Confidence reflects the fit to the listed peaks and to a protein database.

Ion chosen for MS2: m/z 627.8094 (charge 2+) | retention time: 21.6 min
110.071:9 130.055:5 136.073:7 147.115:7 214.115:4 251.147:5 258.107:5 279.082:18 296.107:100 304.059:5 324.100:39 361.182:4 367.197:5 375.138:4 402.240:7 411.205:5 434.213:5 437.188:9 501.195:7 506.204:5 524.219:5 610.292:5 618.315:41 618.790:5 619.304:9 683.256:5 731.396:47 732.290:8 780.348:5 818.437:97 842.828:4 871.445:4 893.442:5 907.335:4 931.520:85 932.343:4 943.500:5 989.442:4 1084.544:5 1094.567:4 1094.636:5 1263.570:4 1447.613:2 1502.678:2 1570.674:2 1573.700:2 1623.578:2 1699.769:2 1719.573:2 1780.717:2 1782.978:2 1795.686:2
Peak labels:
y3: 402.240
y5: 618.315
y6: 731.396
y7: 818.437
y8: 931.520
y9: 1094.567
b2: 324.100
b3: 437.188
b4: 524.219
b4-H2O: 506.204
a2: 296.107
precursor-NH3^2+: 619.304
EQ internal: 258.107
immonium Y: 136.073
Sequences that fit:
  C[Carbamidomethyl]YISLSEQVR (99%)
PTMs: carbamidomethylation on C1
Calculated mass: 1253.6074 Da
Precursor mass error: -2.5 ppm
Bond coverage: 6 of 9
Observed mass: 1253.604 Da

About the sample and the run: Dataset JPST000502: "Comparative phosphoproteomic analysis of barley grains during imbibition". Sample conditions: organism: Hordeum vulgare; strain: Golden Promise; material: embryo; extract: phosphopeptide enrichment (HAMMOC, titania). Digest: trypsin. Spectra from TripleTOF 5600.